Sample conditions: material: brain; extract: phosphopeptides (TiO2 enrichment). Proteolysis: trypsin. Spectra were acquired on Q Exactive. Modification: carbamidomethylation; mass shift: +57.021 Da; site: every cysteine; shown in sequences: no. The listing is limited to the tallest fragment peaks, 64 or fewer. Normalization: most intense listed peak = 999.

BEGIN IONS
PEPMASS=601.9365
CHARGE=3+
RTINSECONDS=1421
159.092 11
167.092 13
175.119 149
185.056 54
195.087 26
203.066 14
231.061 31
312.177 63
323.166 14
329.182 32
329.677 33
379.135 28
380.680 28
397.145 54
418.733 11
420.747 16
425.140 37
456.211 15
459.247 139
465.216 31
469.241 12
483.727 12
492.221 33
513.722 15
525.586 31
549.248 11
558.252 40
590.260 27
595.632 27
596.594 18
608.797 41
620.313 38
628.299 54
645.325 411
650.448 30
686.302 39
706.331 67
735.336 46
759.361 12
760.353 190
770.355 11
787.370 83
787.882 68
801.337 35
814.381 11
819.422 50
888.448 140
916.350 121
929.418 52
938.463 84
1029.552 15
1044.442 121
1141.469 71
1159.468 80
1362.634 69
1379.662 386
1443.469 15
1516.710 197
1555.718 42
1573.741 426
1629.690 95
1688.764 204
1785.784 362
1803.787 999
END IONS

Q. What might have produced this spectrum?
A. DDGHYRGDKDWFHR
Match probability: 0.99

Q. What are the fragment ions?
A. imm. W = 159.092, GH-CO internal = 167.092, y1 = 175.119, GH internal = 195.087, a2 = 203.066, b2 = 231.061, y2 = 312.177, y4²⁺ = 323.166, y5²⁺ = 380.680, a4 = 397.145, b4 = 425.140, y3 = 459.247, YRGD internal = 492.221, b9-H2O²⁺ = 513.722, y9²⁺ = 608.797, y4-NH3 = 628.299, y4 = 645.325, y5 = 760.353, y12²⁺ = 787.370, y6 = 888.448, b8 = 916.350, b9 = 1044.442, b10-H2O = 1141.469, b10 = 1159.468, y10-NH3 = 1362.634, y10 = 1379.662, y11 = 1516.710, y12-H2O = 1555.718, y12 = 1573.741, b13 = 1629.690, y13 = 1688.764, parent = 1803.787

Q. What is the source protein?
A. Transgelin-3 (LOC113086300, A0A6P6NQB0, Carassius auratus), residues 144 to 157.